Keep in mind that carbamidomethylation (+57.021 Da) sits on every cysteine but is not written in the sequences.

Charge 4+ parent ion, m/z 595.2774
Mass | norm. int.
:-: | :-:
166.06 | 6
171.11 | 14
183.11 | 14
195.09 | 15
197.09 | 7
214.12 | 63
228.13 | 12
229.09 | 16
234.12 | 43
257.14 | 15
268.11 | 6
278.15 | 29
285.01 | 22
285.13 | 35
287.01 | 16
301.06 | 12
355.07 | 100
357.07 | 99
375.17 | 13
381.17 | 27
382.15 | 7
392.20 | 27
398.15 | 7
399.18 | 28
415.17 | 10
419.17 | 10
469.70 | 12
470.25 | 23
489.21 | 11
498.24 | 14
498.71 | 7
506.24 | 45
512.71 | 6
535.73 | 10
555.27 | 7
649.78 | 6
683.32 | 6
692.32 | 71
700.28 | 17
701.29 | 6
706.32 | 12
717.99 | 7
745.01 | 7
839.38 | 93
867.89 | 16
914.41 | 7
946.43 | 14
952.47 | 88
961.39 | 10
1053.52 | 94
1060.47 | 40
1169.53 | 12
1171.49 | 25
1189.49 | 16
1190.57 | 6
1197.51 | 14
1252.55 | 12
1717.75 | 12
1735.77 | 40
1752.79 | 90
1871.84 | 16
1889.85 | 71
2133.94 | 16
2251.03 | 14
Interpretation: GAVNFHGGGYNNHTLFWNNMK
Match probability: 0.99
Alternative assignments: none
Molecular formula: C107H148N32O29S | Intensity explained: 60% | Protein match: Superoxide dismutase (sodA, A0A060HP82) | Protein positions: 80-100 | Precursor neutral mass: 2377.080 Da | Order not shown by the fragments: G1-V3, N4-F5, G8-N12, M20-K21
Peak labels: internal AV at 171.11, internal HG at 195.09, internal VN at 214.12, b3 at 228.13, internal NN at 229.09, internal FH-CO at 257.14, y2 at 278.15, internal FH at 285.13, y3-NH3 at 375.17, y3 at 392.20, internal NFH at 399.18, internal WNN at 415.17, y4-NH3 at 489.21, internal VNFH at 498.24, y4 at 506.24, b7 at 683.32, y5 at 692.32, y6 at 839.38, y15-H2O 2+ at 867.89, y7 at 952.47, y8 at 1053.52, b12-NH3 at 1171.49, y9 at 1190.57, y15-NH3 at 1735.77, y15 at 1752.79, y16-H2O at 1871.84, y16 at 1889.85, y18-NH3 at 2133.94

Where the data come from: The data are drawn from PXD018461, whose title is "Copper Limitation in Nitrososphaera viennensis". Organism of origin: Nitrososphaera viennensis EN76. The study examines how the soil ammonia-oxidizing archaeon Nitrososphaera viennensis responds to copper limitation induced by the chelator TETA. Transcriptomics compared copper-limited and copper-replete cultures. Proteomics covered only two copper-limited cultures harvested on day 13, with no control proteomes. Sample details: strain: EN76; material: cells; treatment: copper limitation (TETA chelator); time: 13 days; extract: TRIzol protein extract. Peptides were generated by digestion with trypsin. The spectra were recorded on Q Exactive Plus. Fragment peaks have been charge-reduced to 1+ wherever their charge could be determined.